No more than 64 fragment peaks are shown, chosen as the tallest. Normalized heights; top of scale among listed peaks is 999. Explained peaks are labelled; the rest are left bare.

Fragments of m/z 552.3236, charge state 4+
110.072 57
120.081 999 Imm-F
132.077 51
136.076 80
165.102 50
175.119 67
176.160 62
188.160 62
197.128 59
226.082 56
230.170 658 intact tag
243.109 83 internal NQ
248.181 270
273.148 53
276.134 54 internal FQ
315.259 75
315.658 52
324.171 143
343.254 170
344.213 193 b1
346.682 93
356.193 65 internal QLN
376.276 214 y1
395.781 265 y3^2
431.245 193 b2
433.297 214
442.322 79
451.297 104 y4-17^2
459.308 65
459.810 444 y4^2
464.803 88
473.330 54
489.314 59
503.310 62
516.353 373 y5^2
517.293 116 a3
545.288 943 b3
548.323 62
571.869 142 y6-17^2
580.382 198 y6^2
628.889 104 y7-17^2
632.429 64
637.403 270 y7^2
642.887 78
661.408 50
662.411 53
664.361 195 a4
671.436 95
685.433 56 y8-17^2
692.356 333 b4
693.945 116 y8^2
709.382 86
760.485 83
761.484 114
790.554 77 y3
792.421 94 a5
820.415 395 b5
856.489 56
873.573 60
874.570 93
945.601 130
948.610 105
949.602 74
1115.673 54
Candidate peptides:
  (+229.16)-NSNFQLNQLQGK(+229.16)K(+229.16)	95%
Modifications: a TMT 6/10/11-plex tag on the N-terminus, a TMT 6/10/11-plex tag on K12 and a TMT 6/10/11-plex tag on K13; Formula: C89[13C]12H167N24[15N]3O27; Calculated monoisotopic mass: 2205.2838 Da; Error: -8.4 ppm; Explained intensity: 67%; Backbone bonds with an ion: 11 of 12

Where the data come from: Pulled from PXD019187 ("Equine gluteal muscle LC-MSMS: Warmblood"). Material from Equus caballus was analysed. The sample: strain: Warmblood; material: gluteus medius muscle; mixed groups: myofibrillar myopathy and control horses in one TMT10 set; extract: RIPA buffer protein extract, tryptic peptides. The peptides come from proteins digested with trypsin. The mass spectrometer was Q Exactive HF.